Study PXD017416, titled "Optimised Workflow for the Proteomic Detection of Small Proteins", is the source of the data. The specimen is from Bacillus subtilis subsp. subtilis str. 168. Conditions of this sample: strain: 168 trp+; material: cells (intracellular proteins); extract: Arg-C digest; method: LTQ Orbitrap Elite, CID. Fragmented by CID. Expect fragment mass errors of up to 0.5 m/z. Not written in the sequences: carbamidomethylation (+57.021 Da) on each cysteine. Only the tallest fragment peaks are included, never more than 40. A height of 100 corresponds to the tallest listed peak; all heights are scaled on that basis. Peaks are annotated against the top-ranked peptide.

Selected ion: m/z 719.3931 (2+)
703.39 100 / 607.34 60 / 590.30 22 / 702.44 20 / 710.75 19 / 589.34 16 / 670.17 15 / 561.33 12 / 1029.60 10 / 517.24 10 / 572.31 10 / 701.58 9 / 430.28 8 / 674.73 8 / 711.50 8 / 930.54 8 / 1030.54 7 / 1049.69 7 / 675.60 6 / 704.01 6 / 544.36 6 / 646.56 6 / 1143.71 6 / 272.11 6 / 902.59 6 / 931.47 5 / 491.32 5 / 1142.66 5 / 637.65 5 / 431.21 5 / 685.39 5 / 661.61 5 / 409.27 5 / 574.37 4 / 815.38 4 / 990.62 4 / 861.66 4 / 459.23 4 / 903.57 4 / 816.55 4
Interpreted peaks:
m/z 430.28: y4+
m/z 517.24: y5+
m/z 574.37: y6+
m/z 815.38: y9+
m/z 930.54: y10+
m/z 1029.60: y11+
m/z 1142.66: y12+
m/z 670.17: y14++
m/z 409.27: b4+
m/z 990.62: b11-H2O+
m/z 710.75: prec-H2O++
m/z 931.47: y10+ M+1
m/z 1030.54: y11+ M+1
Sequence: VPVIVDAGIGSPKDA, probability 99%
Mods: none
Molecular formula: C64H108N16O21
Theoretical neutral mass: 1436.7875 Da
Precursor error: -11.0 ppm
Share of listed intensity explained: 23%
Bonds covered: 8 of 14
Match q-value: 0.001
Protein match: Thiazole synthase (thiG, O31618)
Position in protein: 179-193
Protein's organism: Bacillus subtilis
Neutral mass: 1436.772 Da
Residues whose order the peaks leave open: P2-V3, A7-I9, P12-A15